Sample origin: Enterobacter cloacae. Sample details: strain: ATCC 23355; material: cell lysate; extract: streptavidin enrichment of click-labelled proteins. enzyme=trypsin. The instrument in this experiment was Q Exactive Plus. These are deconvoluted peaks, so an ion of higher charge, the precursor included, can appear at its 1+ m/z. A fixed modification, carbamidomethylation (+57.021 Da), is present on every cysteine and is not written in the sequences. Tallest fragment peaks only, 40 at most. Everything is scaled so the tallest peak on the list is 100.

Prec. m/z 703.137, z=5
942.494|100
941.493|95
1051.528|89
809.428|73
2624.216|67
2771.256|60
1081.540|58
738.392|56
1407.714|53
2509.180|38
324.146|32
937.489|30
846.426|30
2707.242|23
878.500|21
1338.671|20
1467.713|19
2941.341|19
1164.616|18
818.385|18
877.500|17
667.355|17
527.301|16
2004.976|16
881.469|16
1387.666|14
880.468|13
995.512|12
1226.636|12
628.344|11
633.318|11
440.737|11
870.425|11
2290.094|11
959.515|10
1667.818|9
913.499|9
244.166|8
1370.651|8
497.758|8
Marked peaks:
y5 633.318
y7 846.426
y8 959.515
y12 1338.671
y13 1467.713
y15 1667.818
y18 2004.976
y22 2509.180
y23 2624.216
y24 2771.256
y26 2941.341
b6 628.344
b12 1370.651
y8-NH3 942.494
y24-CH4SO 2707.242
Candidate: K(carb)TNLAGLM(ox)DGYFHHEASIEGGQHLNVNVMNR (less likely, 35%); else (carb)-KTNLAGLM(ox)DGYFHHEASIEGGQHLNVNVMNR (less likely, 5%)